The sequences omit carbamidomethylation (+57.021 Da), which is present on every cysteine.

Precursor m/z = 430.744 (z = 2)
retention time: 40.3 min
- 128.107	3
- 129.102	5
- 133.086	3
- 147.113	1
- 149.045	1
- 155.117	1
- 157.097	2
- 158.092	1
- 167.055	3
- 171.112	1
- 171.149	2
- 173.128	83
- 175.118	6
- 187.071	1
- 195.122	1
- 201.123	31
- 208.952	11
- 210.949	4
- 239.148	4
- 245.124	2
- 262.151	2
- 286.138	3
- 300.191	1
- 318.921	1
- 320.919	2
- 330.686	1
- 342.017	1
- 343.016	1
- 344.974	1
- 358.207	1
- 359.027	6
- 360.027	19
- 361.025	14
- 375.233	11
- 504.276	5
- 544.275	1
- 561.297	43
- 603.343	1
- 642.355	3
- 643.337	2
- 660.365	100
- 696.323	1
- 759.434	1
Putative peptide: TVVGELSR
Match confidence: 99%
Mods: none | Chemical formula: C36H65N11O13 | Calculated monoisotopic mass: 859.4763 Da | Share of listed intensity explained: 79% | Cleavages seen: 7 of 7 | From protein: Vacuolar protein sorting-associated protein 45 (VPS45, Q9NRW7) | Position in protein: 333-340 | Observed mass: 859.473 Da | Order not fixed by the main ion series: none
Peaks accounted for:
- int. VG-CO, 129.102
- int. VG, 157.097
- y1-NH3, 158.092
- a2, 173.128
- y1, 175.118
- int. GE, 187.071
- b2, 201.123
- y2-NH3, 245.124
- y2, 262.151
- int. VGE, 286.138
- b3, 300.191
- y6^2, 330.686
- y3-NH3, 358.207
- y3, 375.233
- y4, 504.276
- y5-NH3, 544.275
- y5, 561.297
- y6-H2O, 642.355
- y6-NH3, 643.337
- y6, 660.365
- y7, 759.434

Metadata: The sample material stems from Homo sapiens. Peptide fragmentation: HCD.